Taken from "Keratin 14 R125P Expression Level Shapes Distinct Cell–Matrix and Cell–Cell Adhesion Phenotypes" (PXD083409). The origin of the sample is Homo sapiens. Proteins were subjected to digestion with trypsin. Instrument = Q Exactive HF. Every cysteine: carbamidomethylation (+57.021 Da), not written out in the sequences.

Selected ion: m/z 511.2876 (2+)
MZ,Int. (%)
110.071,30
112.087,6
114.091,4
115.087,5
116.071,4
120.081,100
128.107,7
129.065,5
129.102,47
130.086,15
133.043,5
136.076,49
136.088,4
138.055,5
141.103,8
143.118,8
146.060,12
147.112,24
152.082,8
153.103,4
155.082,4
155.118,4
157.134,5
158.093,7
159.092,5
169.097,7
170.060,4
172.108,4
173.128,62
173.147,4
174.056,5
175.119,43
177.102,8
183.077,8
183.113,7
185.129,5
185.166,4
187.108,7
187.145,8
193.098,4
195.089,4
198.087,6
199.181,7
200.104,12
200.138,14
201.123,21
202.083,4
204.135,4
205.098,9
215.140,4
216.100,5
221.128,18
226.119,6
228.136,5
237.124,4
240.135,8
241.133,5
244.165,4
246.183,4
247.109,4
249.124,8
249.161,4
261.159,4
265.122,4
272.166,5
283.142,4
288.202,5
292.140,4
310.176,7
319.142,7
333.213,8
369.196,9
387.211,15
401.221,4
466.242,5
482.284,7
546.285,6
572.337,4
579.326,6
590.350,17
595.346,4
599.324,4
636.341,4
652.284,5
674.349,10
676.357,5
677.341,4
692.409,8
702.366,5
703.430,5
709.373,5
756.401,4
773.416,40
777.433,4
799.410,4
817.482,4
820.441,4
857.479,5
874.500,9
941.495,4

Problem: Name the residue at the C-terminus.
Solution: That is lysine (K).

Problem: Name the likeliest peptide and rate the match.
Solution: FGNIGSLSVK (0.99)

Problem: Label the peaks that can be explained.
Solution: immonium F at 120.081, y1-H2O at 129.102, y1-NH3 at 130.086, y1 at 147.112, a2 at 177.102, b2 at 205.098, y2 at 246.183, b3 at 319.142, y3 at 333.213, y6-H2O at 572.337, y6 at 590.350, y7 at 703.430, y8 at 817.482, y9-NH3 at 857.479, y9 at 874.500

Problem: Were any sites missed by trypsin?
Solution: No site was missed.